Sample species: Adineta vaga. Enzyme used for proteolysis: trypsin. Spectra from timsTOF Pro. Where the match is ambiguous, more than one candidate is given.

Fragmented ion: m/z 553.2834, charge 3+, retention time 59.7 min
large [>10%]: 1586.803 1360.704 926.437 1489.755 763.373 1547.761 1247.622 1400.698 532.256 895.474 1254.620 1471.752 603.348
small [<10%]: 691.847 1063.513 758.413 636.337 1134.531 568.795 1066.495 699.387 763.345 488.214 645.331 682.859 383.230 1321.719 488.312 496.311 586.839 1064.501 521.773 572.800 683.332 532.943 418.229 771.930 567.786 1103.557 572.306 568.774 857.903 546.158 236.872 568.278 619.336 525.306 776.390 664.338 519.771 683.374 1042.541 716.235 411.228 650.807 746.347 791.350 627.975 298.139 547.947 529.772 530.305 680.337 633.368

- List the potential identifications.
  APELLAHYC(cam)DSLLR
Probability: 99%

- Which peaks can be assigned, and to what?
  488.31 → y4
603.35 → y5
763.37 → y6
926.44 → y7
1063.51 → y8
532.26 → y8^2+
1134.53 → y9
1247.62 → y10
1360.70 → y11
1489.76 → y12
1586.80 → y13
298.14 → b3
411.23 → b4
895.47 → b8
746.35 → y6-NH3
1471.75 → y12-H2O
383.23 → a4